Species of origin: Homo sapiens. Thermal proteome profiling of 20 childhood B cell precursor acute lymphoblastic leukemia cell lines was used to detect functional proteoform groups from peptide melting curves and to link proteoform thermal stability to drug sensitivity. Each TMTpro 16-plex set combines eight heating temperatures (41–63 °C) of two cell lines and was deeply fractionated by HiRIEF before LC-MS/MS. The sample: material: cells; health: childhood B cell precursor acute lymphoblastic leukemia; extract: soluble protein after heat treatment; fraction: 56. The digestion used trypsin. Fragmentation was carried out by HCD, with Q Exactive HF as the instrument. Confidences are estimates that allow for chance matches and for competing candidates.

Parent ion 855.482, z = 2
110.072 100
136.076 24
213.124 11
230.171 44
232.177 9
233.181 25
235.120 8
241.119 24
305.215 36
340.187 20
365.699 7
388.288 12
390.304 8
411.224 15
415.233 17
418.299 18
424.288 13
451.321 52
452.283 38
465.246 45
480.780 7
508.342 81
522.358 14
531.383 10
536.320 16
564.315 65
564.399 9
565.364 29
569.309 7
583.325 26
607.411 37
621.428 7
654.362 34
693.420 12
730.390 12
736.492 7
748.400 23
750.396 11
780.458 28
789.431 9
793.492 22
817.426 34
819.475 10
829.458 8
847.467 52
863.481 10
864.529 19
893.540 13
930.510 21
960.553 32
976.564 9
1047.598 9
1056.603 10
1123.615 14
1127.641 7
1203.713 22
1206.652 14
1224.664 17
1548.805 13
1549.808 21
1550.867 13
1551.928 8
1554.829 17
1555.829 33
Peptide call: (tmtpro)-FMAYLSQGGK(tmtpro)
Confidence: high
Also possible: none found
Modifications: a TMTpro tag on the N-terminus and a TMTpro tag on K10
Chemical formula: C66[13C]14H126N14[15N]4O20S
Explained intensity: 33%
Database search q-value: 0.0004
Protein: Biotin--protein ligase (HLCS, P50747)
Protein positions: 233-242
Taxon: Homo sapiens
Explained peaks:
m/z 136.076: Y immonium
m/z 305.215: intact tag
m/z 424.288: a1
m/z 451.321: y1
m/z 452.283: b1
m/z 508.342: y2
m/z 565.364: y3
m/z 583.325: b2
m/z 654.362: b3
m/z 693.420: y4
m/z 780.458: y5
m/z 789.431: a4
m/z 817.426: b4
m/z 893.540: y6
m/z 930.510: b5
m/z 1056.603: y7
m/z 1127.641: y8